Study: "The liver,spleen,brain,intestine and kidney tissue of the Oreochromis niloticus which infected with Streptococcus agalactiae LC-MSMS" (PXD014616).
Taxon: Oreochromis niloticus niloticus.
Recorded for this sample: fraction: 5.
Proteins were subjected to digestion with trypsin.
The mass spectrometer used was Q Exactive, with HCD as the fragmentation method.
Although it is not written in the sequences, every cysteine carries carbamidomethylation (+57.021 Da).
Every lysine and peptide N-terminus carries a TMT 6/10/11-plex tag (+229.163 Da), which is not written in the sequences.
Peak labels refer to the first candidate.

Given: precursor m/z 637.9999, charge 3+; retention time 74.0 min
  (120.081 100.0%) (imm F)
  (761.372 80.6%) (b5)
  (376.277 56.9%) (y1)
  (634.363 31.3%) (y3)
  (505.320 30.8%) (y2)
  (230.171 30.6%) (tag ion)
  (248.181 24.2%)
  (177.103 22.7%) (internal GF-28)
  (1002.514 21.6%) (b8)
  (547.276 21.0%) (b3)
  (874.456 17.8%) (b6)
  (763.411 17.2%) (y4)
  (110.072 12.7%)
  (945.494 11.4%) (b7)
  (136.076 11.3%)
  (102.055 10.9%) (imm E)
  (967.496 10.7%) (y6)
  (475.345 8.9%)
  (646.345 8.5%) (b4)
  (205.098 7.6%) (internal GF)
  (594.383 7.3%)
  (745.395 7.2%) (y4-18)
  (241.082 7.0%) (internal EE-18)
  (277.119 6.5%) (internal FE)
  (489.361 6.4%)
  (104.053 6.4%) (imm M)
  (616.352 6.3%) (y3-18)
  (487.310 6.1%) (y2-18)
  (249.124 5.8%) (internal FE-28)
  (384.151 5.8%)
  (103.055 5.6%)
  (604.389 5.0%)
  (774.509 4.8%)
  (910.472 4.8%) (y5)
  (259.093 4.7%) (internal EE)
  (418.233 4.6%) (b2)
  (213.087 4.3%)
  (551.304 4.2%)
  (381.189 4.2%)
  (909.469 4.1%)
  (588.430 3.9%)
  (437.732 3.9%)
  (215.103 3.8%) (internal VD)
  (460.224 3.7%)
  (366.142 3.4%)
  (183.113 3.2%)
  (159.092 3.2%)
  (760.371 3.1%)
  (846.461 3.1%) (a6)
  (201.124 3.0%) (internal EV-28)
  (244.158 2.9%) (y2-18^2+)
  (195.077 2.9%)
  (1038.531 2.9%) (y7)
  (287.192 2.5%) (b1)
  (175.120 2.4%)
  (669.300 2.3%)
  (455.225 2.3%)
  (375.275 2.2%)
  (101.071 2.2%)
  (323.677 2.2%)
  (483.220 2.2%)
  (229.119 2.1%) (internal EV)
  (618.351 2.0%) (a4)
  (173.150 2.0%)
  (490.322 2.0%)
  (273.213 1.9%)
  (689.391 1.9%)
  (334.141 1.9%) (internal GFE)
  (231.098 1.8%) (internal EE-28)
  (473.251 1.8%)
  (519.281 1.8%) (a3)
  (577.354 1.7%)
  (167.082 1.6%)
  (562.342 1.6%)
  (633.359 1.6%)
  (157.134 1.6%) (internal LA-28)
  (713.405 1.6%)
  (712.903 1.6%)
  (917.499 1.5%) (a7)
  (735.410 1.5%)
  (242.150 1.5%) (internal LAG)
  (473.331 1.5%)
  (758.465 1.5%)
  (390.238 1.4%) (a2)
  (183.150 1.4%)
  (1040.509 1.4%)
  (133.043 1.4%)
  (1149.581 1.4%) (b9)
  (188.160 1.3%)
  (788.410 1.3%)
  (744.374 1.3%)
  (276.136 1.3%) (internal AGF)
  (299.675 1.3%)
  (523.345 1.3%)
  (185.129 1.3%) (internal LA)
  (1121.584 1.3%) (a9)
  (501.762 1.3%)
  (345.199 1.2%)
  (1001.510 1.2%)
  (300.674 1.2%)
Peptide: GMEVDLAGFEEEK
Match confidence: very strong
Close rivals: n/a
PTMs: only the fixed ones; Molecular formula: C78[13C]8H136N16[15N]2O28S; Monoisotopic mass: 1910.9701 Da; Error: +4.0 ppm; Explained intensity: 75%; Bonds covered: 12 of 12; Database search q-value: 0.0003; Organism: Oreochromis niloticus; Measured neutral mass: 1910.978 Da